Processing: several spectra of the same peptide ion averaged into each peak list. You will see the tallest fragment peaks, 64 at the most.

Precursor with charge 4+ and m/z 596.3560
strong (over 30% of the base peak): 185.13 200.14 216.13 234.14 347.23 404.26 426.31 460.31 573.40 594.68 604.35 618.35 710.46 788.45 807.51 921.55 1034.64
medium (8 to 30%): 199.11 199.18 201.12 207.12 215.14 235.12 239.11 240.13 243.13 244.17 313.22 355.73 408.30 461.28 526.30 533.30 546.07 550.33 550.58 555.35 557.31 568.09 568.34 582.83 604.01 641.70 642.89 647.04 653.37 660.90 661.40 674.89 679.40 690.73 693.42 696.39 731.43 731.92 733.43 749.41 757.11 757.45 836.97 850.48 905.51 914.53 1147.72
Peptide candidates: {"LAKLEKWQTHLINPHIILSK": 0.99}
Chemical formula: C112H184N30O27; Intensity explained: 86%; Bond coverage: 18 of 19; Taxon: Escherichia coli; Order not shown by the fragments: S19-K20
Explained peaks: b2 (185.13), int(AK) (200.14), int(LS) (201.12), int(PH-CO) (207.12), int(LE-CO) (215.14), y2-H2O (216.13), y2 (234.14), int(PH) (235.12), int(TH) (239.11), int(LE) (243.13), b3 (313.22), y3 (347.23), y6^2+ (355.73), y7^2+ (404.26), b4-H2O (408.30), b4 (426.31), y4 (460.31), y8^2+ (461.28), y18^4+ (550.33), y18^4+ isotope (550.58), b5 (555.35), int(LEKW) (557.31), y19^4+ (568.09), y19^4+ isotope (568.34), y5 (573.40), b15^3+ (604.01), b15^3+ isotope (604.35), b10^2+ (618.35), b16^3+ (641.70), y11^2+ (642.89), int(PHIILS) (661.40), b11^2+ (674.89), b17^3+ (679.40), y17^3+ (690.73), y12^2+ (693.42), y6 (710.46), b12^2+ (731.43), b12^2+ isotope (731.92), y18^3+ (733.43), y19^3+ (757.11), y13^2+ (757.45), b13^2+ (788.45), y7 (807.51), b14^2+ (836.97), y14^2+ (850.48), b15^2+ (905.51), y15^2+ (914.53), y8 (921.55), y9 (1034.64), y10 (1147.72)

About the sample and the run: Sample origin: Escherichia coli. Fragmented by HCD.